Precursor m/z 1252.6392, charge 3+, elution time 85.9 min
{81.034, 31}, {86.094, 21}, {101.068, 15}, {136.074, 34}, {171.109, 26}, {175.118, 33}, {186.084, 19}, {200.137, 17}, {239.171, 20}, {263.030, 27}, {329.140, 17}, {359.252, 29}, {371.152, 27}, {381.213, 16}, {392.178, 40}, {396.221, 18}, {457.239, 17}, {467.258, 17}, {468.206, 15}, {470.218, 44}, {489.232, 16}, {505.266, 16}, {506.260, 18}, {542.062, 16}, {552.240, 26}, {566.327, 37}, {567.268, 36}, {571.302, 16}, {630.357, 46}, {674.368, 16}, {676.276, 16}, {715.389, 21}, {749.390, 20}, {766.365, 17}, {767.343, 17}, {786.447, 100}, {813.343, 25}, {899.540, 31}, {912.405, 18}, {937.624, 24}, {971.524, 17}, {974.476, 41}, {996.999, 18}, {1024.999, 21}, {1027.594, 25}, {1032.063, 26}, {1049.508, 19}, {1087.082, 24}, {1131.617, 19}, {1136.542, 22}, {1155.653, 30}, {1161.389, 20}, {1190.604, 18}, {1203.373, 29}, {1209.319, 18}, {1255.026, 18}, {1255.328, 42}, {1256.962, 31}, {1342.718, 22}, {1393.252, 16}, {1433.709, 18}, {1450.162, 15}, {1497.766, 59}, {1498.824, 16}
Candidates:
1. DLYLPGTDVPAQYFLPANALVGVADGAQIGVGDVIAR | 90%
Mods: none
Monoisotopic mass: 3754.9570 Da
Error: -16.3 ppm
Share of listed intensity explained: 36%
Cleavages seen: 13 of 36
Source protein: DNA-directed RNA polymerase subunit beta' (rpoC, Q88QP1)
Location: 1087-1123
Observed mass: 3754.896 Da
Ions assigned:
{81.034, 31} n/a, {86.094, 21} imm(L/I), {101.068, 15} n/a, {136.074, 34} imm(Y), {171.109, 26} n/a, {175.118, 33} y1, {186.084, 19} n/a, {200.137, 17} n/a, {239.171, 20} n/a, {263.030, 27} n/a, {329.140, 17} n/a, {359.252, 29} n/a, {371.152, 27} n/a, {381.213, 16} n/a, {392.178, 40} b3, {396.221, 18} internal VPAQ, {457.239, 17} n/a, {467.258, 17} internal PANAL, {468.206, 15} n/a, {470.218, 44} n/a, {489.232, 16} n/a, {505.266, 16} b4, {506.260, 18} n/a, {542.062, 16} n/a, {552.240, 26} n/a, {566.327, 37} internal PANALV, {567.268, 36} n/a, {571.302, 16} n/a, {630.357, 46} y6, {674.368, 16} n/a, {676.276, 16} n/a, {715.389, 21} n/a, {749.390, 20} y16^2, {766.365, 17} n/a, {767.343, 17} n/a, {786.447, 100} y8, {813.343, 25} n/a, {899.540, 31} y9, {912.405, 18} n/a, {937.624, 24} n/a, {971.524, 17} n/a, {974.476, 41} b9, {996.999, 18} n/a, {1024.999, 21} n/a, {1027.594, 25} y10, {1032.063, 26} y22^2, {1049.508, 19} n/a, {1087.082, 24} n/a, {1131.617, 19} n/a, {1136.542, 22} n/a, {1155.653, 30} y12, {1161.389, 20} n/a, {1190.604, 18} n/a, {1203.373, 29} n/a, {1209.319, 18} n/a, {1255.026, 18} n/a, {1255.328, 42} n/a, {1256.962, 31} n/a, {1342.718, 22} n/a, {1393.252, 16} n/a, {1433.709, 18} b13, {1450.162, 15} n/a, {1497.766, 59} n/a, {1498.824, 16} y30^2

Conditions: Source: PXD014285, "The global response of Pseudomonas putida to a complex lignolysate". Sample organism: Pseudomonas putida KT2440. Sample conditions: strain: KT2440; material: cell pellet; time: 10 hours. The peptides result from digestion with trypsin. The instrument was 6550 iFunnel Q-TOF LC/MS.